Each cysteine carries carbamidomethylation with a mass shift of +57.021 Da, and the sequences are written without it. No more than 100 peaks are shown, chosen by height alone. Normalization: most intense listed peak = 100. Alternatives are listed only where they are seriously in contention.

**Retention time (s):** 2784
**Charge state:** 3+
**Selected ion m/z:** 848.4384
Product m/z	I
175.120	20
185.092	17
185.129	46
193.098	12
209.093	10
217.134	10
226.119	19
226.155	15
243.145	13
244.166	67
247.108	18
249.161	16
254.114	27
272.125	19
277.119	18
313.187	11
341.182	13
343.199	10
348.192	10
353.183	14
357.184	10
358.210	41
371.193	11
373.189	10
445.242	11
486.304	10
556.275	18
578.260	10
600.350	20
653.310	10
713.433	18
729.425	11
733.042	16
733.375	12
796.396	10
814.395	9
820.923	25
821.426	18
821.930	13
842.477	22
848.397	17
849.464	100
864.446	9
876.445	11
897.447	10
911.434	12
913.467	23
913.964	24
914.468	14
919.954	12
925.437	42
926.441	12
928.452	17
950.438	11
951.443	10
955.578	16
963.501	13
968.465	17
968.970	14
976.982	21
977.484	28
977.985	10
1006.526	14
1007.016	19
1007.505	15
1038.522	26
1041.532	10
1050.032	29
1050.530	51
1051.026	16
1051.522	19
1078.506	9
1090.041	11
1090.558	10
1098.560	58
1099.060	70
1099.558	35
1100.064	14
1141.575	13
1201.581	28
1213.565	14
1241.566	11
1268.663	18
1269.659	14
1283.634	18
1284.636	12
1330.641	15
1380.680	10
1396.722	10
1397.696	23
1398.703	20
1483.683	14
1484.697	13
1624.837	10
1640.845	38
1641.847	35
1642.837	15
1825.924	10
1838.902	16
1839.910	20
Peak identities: nothing assigned
Putative peptide: no peptide assigned
Precursor neutral mass: 2542.293 Da

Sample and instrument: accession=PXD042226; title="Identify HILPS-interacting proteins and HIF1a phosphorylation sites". The analysed material came from Homo sapiens. The sample: material: in vitro kinase reaction (recombinant GST-HIF1a); treatment: kinase: PLK1 T210D (active). For digestion, trypsin was used. Spectra from Q Exactive, fragmentation method HCD.